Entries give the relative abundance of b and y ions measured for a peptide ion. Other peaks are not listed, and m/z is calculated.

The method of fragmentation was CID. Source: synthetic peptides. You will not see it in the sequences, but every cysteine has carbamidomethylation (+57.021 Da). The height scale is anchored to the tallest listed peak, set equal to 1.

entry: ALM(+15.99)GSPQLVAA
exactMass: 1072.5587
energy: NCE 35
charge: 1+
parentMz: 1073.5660
peak_list:
- Mz: 476.217
  h: 0.020
  ion: "b5"
- Mz: 598.356
  h: 0.210
  ion: "y6"
- Mz: 701.329
  h: 0.040
  ion: "b7"
- Mz: 742.409
  h: 0.020
  ion: "y8"
- Mz: 814.413
  h: 0.210
  ion: "b8"
- Mz: 889.445
  h: 0.040
  ion: "y9"
- Mz: 913.481
  h: 1.000
  ion: "b9"
- Mz: 984.518
  h: 0.580
  ion: "b10"

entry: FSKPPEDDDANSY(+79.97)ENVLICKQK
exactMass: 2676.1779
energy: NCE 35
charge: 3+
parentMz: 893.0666
peak_list:
- Mz: 275.171
  h: 0.010
  ion: "y2"
- Mz: 363.203
  h: 0.100
  ion: "b3"
- Mz: 395.236
  h: 0.010
  ion: "y6^2"
- Mz: 403.266
  h: 0.030
  ion: "y3"
- Mz: 444.770
  h: 0.010
  ion: "y7^2"
- Mz: 460.255
  h: 0.030
  ion: "b4"
- Mz: 501.792
  h: 0.040
  ion: "y8^2"
- Mz: 557.308
  h: 0.010
  ion: "b5"
- Mz: 563.297
  h: 0.240
  ion: "y4"
- Mz: 566.313
  h: 0.020
  ion: "y9^2"
- Mz: 676.381
  h: 0.220
  ion: "y5"
- Mz: 686.351
  h: 0.030
  ion: "b6"
- Mz: 687.828
  h: 0.020
  ion: "y10^2"
- Mz: 731.344
  h: 0.040
  ion: "y11^2"
- Mz: 788.365
  h: 0.040
  ion: "y12^2"
- Mz: 789.465
  h: 0.320
  ion: "y6"
- Mz: 801.378
  h: 0.060
  ion: "b7"
- Mz: 823.884
  h: 0.270
  ion: "y13^2"
- Mz: 838.312
  h: 0.030
  ion: "b14^2"
- Mz: 881.398
  h: 0.060
  ion: "y14^2"
- Mz: 916.405
  h: 0.060
  ion: "b8"
- Mz: 938.911
  h: 0.140
  ion: "y15^2"
- Mz: 944.867
  h: 0.050
  ion: "b16^2"
- Mz: 996.424
  h: 0.040
  ion: "y16^2"
- Mz: 1001.409
  h: 0.040
  ion: "b17^2"
- Mz: 1002.576
  h: 0.060
  ion: "y8"
- Mz: 1031.432
  h: 0.070
  ion: "b9"
- Mz: 1057.951
  h: 0.010
  ion: "b18^2"
- Mz: 1060.946
  h: 0.040
  ion: "y17^2"
- Mz: 1102.469
  h: 0.030
  ion: "b10"
- Mz: 1109.472
  h: 1.000
  ion: "y18^2"
- Mz: 1131.619
  h: 0.050
  ion: "y9"
- Mz: 1216.512
  h: 0.030
  ion: "b11"
- Mz: 1222.046
  h: 0.030
  ion: "y20^2"
- Mz: 1266.043
  h: 0.050
  ion: "b21^2"
- Mz: 1374.649
  h: 0.010
  ion: "y10"
- Mz: 1461.681
  h: 0.010
  ion: "y11"
- Mz: 1646.761
  h: 0.030
  ion: "y13"
- Mz: 1761.788
  h: 0.020
  ion: "y14"
- Mz: 1876.815
  h: 0.020
  ion: "y15"

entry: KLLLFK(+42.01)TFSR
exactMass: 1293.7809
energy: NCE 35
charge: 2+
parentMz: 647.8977
peak_list:
- Mz: 242.186
  h: 0.070
  ion: "b2"
- Mz: 262.151
  h: 0.080
  ion: "y2"
- Mz: 355.270
  h: 0.130
  ion: "b3"
- Mz: 393.268
  h: 0.020
  ion: "b6^2"
- Mz: 409.219
  h: 0.110
  ion: "y3"
- Mz: 414.224
  h: 0.030
  ion: "y6^2"
- Mz: 443.792
  h: 0.020
  ion: "b7^2"
- Mz: 468.354
  h: 0.230
  ion: "b4"
- Mz: 470.766
  h: 0.060
  ion: "y7^2"
- Mz: 510.267
  h: 0.270
  ion: "y4"
- Mz: 517.326
  h: 0.060
  ion: "b8^2"
- Mz: 527.308
  h: 0.050
  ion: "y8^2"
- Mz: 560.842
  h: 0.100
  ion: "b9^2"
- Mz: 583.850
  h: 0.140
  ion: "y9^2"
- Mz: 615.423
  h: 0.340
  ion: "b5"
- Mz: 680.373
  h: 0.410
  ion: "y5"
- Mz: 785.528
  h: 0.130
  ion: "b6"
- Mz: 827.441
  h: 1.000
  ion: "y6"
- Mz: 886.576
  h: 0.070
  ion: "b7"
- Mz: 940.525
  h: 0.790
  ion: "y7"
- Mz: 1033.644
  h: 0.090
  ion: "b8"
- Mz: 1053.609
  h: 0.930
  ion: "y8"
- Mz: 1120.677
  h: 0.080
  ion: "b9"
- Mz: 1166.693
  h: 0.480
  ion: "y9"

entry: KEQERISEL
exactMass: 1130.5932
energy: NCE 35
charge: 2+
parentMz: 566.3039
peak_list:
- Mz: 258.145
  h: 0.049
  ion: "b2"
- Mz: 261.145
  h: 0.024
  ion: "y2"
- Mz: 336.177
  h: 0.024
  ion: "b5^2"
- Mz: 348.177
  h: 0.037
  ion: "y3"
- Mz: 386.203
  h: 0.012
  ion: "b3"
- Mz: 392.719
  h: 0.049
  ion: "b6^2"
- Mz: 436.235
  h: 0.134
  ion: "b7^2"
- Mz: 461.261
  h: 0.024
  ion: "y4"
- Mz: 500.757
  h: 1.000
  ion: "b8^2"
- Mz: 502.256
  h: 0.061
  ion: "y8^2"
- Mz: 515.246
  h: 0.037
  ion: "b4"
- Mz: 617.362
  h: 0.207
  ion: "y5"
- Mz: 671.347
  h: 0.098
  ion: "b5"
- Mz: 746.404
  h: 0.183
  ion: "y6"
- Mz: 784.431
  h: 0.159
  ion: "b6"
- Mz: 871.463
  h: 0.061
  ion: "b7"
- Mz: 874.463
  h: 0.598
  ion: "y7"
- Mz: 1000.506
  h: 0.037
  ion: "b8"
- Mz: 1003.505
  h: 0.854
  ion: "y8"

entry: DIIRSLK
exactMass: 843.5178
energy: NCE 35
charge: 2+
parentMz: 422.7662
peak_list:
- Mz: 147.113
  h: 0.130
  ion: "y1"
- Mz: 229.118
  h: 0.140
  ion: "b2"
- Mz: 260.197
  h: 0.020
  ion: "y2"
- Mz: 308.711
  h: 0.180
  ion: "y5^2"
- Mz: 342.202
  h: 0.010
  ion: "b3"
- Mz: 347.229
  h: 0.060
  ion: "y3"
- Mz: 365.253
  h: 1.000
  ion: "y6^2"
- Mz: 498.303
  h: 0.060
  ion: "b4"
- Mz: 503.330
  h: 0.180
  ion: "y4"
- Mz: 585.336
  h: 0.080
  ion: "b5"
- Mz: 616.414
  h: 0.580
  ion: "y5"
- Mz: 698.420
  h: 0.550
  ion: "b6"

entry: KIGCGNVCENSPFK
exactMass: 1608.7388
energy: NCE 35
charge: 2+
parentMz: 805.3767
peak_list:
- Mz: 242.186
  h: 0.020
  ion: "b2"
- Mz: 294.181
  h: 0.080
  ion: "y2"
- Mz: 299.208
  h: 0.040
  ion: "b3"
- Mz: 365.189
  h: 0.010
  ion: "b7^2"
- Mz: 391.234
  h: 0.510
  ion: "y3"
- Mz: 441.195
  h: 0.020
  ion: "y7^2"
- Mz: 459.238
  h: 0.040
  ion: "b4"
- Mz: 478.266
  h: 0.230
  ion: "y4"
- Mz: 490.729
  h: 0.010
  ion: "y8^2"
- Mz: 516.260
  h: 0.040
  ion: "b5"
- Mz: 547.750
  h: 0.040
  ion: "y9^2"
- Mz: 576.261
  h: 0.040
  ion: "y10^2"
- Mz: 592.309
  h: 0.350
  ion: "y5"
- Mz: 610.263
  h: 0.050
  ion: "b11^2"
- Mz: 630.303
  h: 0.090
  ion: "b6"
- Mz: 656.276
  h: 0.090
  ion: "y11^2"
- Mz: 658.790
  h: 0.050
  ion: "b12^2"
- Mz: 684.787
  h: 0.100
  ion: "y12^2"
- Mz: 721.352
  h: 0.230
  ion: "y6"
- Mz: 729.371
  h: 0.270
  ion: "b7"
- Mz: 732.324
  h: 0.230
  ion: "b13^2"
- Mz: 741.329
  h: 0.870
  ion: "y13^2"
- Mz: 881.382
  h: 0.910
  ion: "y7"
- Mz: 889.402
  h: 0.130
  ion: "b8"
- Mz: 980.451
  h: 0.280
  ion: "y8"
- Mz: 1018.444
  h: 0.310
  ion: "b9"
- Mz: 1094.494
  h: 0.160
  ion: "y9"
- Mz: 1132.487
  h: 0.250
  ion: "b10"
- Mz: 1151.515
  h: 0.490
  ion: "y10"
- Mz: 1219.519
  h: 0.520
  ion: "b11"
- Mz: 1311.546
  h: 0.170
  ion: "y11"
- Mz: 1316.572
  h: 0.030
  ion: "b12"
- Mz: 1368.567
  h: 1.000
  ion: "y12"
- Mz: 1463.641
  h: 0.260
  ion: "b13"
- Mz: 1481.651
  h: 0.320
  ion: "y13"

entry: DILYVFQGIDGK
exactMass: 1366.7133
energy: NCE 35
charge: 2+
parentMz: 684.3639
peak_list:
- Mz: 204.134
  h: 0.050
  ion: "y2"
- Mz: 229.118
  h: 0.190
  ion: "b2"
- Mz: 319.161
  h: 0.380
  ion: "y3"
- Mz: 342.202
  h: 0.450
  ion: "b3"
- Mz: 432.245
  h: 0.080
  ion: "y4"
- Mz: 489.267
  h: 0.690
  ion: "y5"
- Mz: 505.266
  h: 0.450
  ion: "b4"
- Mz: 513.766
  h: 0.080
  ion: "y9^2"
- Mz: 570.308
  h: 0.520
  ion: "y10^2"
- Mz: 604.334
  h: 0.680
  ion: "b5"
- Mz: 617.325
  h: 0.230
  ion: "y6"
- Mz: 626.850
  h: 0.150
  ion: "y11^2"
- Mz: 751.403
  h: 0.240
  ion: "b6"
- Mz: 764.394
  h: 1.000
  ion: "y7"
- Mz: 863.462
  h: 0.850
  ion: "y8"
- Mz: 879.461
  h: 0.330
  ion: "b7"
- Mz: 936.483
  h: 0.110
  ion: "b8"
- Mz: 1026.526
  h: 0.760
  ion: "y9"
- Mz: 1049.567
  h: 0.490
  ion: "b9"
- Mz: 1139.609
  h: 0.220
  ion: "y10"
- Mz: 1164.594
  h: 0.140
  ion: "b10"
- Mz: 1221.615
  h: 0.040
  ion: "b11"

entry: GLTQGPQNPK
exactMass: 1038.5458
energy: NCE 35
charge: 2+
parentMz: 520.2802
peak_list:
- Mz: 171.113
  h: 0.050
  ion: "b2"
- Mz: 244.166
  h: 0.210
  ion: "y2"
- Mz: 272.160
  h: 0.190
  ion: "b3"
- Mz: 292.164
  h: 0.010
  ion: "y5^2"
- Mz: 320.674
  h: 0.020
  ion: "y6^2"
- Mz: 358.208
  h: 0.170
  ion: "y3"
- Mz: 384.704
  h: 0.270
  ion: "y7^2"
- Mz: 400.219
  h: 0.310
  ion: "b4"
- Mz: 435.227
  h: 0.090
  ion: "y8^2"
- Mz: 457.241
  h: 0.100
  ion: "b5"
- Mz: 486.267
  h: 0.020
  ion: "y4"
- Mz: 491.769
  h: 0.120
  ion: "y9^2"
- Mz: 554.293
  h: 0.010
  ion: "b6"
- Mz: 583.320
  h: 0.340
  ion: "y5"
- Mz: 640.341
  h: 1.000
  ion: "y6"
- Mz: 682.352
  h: 0.060
  ion: "b7"
- Mz: 768.400
  h: 0.310
  ion: "y7"
- Mz: 796.395
  h: 0.150
  ion: "b8"
- Mz: 869.448
  h: 0.050
  ion: "y8"
- Mz: 893.448
  h: 0.030
  ion: "b9"

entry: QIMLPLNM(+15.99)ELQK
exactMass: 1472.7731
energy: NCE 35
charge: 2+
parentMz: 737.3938
peak_list:
- Mz: 242.150
  h: 0.070
  ion: "b2"
- Mz: 373.190
  h: 0.120
  ion: "b3"
- Mz: 388.255
  h: 0.020
  ion: "y3"
- Mz: 389.692
  h: 0.030
  ion: "y6^2"
- Mz: 486.274
  h: 0.140
  ion: "b4"
- Mz: 494.760
  h: 0.360
  ion: "y8^2"
- Mz: 517.298
  h: 0.020
  ion: "y4"
- Mz: 551.302
  h: 0.110
  ion: "y9^2"
- Mz: 583.327
  h: 0.020
  ion: "b5"
- Mz: 616.823
  h: 0.080
  ion: "y10^2"
- Mz: 664.333
  h: 0.050
  ion: "y5"
- Mz: 673.365
  h: 0.070
  ion: "y11^2"
- Mz: 696.411
  h: 0.110
  ion: "b6"
- Mz: 778.376
  h: 0.050
  ion: "y6"
- Mz: 810.454
  h: 0.020
  ion: "b7"
- Mz: 891.460
  h: 0.030
  ion: "y7"
- Mz: 957.490
  h: 0.020
  ion: "b8"
- Mz: 988.513
  h: 1.000
  ion: "y8"
- Mz: 1086.532
  h: 0.020
  ion: "b9"
- Mz: 1101.597
  h: 0.130
  ion: "y9"
- Mz: 1232.638
  h: 0.110
  ion: "y10"
- Mz: 1327.675
  h: 0.030
  ion: "b11"
- Mz: 1345.722
  h: 0.010
  ion: "y11"

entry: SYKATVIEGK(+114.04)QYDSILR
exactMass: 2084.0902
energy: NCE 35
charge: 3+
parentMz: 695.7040
peak_list:
- Mz: 251.103
  h: 0.030
  ion: "b2"
- Mz: 288.203
  h: 0.150
  ion: "y2"
- Mz: 379.198
  h: 0.040
  ion: "b3"
- Mz: 382.221
  h: 0.040
  ion: "b7^2"
- Mz: 383.708
  h: 0.030
  ion: "y6^2"
- Mz: 401.287
  h: 0.100
  ion: "y3"
- Mz: 446.742
  h: 0.010
  ion: "b8^2"
- Mz: 447.738
  h: 0.040
  ion: "y7^2"
- Mz: 450.235
  h: 0.170
  ion: "b4"
- Mz: 488.319
  h: 0.550
  ion: "y4"
- Mz: 551.282
  h: 0.180
  ion: "b5"
- Mz: 568.807
  h: 0.210
  ion: "y8^2"
- Mz: 596.322
  h: 0.140
  ion: "b10^2"
- Mz: 597.317
  h: 0.800
  ion: "y9^2"
- Mz: 603.346
  h: 0.600
  ion: "y5"
- Mz: 650.351
  h: 0.400
  ion: "b6"
- Mz: 660.351
  h: 0.220
  ion: "b11^2"
- Mz: 661.839
  h: 0.410
  ion: "y10^2"
- Mz: 718.381
  h: 0.530
  ion: "y11^2"
- Mz: 741.883
  h: 0.040
  ion: "b12^2"
- Mz: 763.435
  h: 0.390
  ion: "b7"
- Mz: 766.409
  h: 1.000
  ion: "y6"
- Mz: 767.915
  h: 0.460
  ion: "y12^2"
- Mz: 799.396
  h: 0.200
  ion: "b13^2"
- Mz: 818.439
  h: 0.370
  ion: "y13^2"
- Mz: 842.912
  h: 0.020
  ion: "b14^2"
- Mz: 853.957
  h: 0.400
  ion: "y14^2"
- Mz: 892.477
  h: 0.320
  ion: "b8"
- Mz: 894.468
  h: 0.820
  ion: "y7"
- Mz: 899.455
  h: 0.120
  ion: "b15^2"
- Mz: 918.005
  h: 0.260
  ion: "y15^2"
- Mz: 949.499
  h: 0.110
  ion: "b9"
- Mz: 955.997
  h: 0.310
  ion: "b16^2"
- Mz: 999.536
  h: 0.020
  ion: "y16^2"
- Mz: 1136.606
  h: 0.030
  ion: "y8"
- Mz: 1191.637
  h: 0.050
  ion: "b10"
- Mz: 1193.627
  h: 0.130
  ion: "y9"
- Mz: 1322.670
  h: 0.040
  ion: "y10"
- Mz: 1435.754
  h: 0.010
  ion: "y11"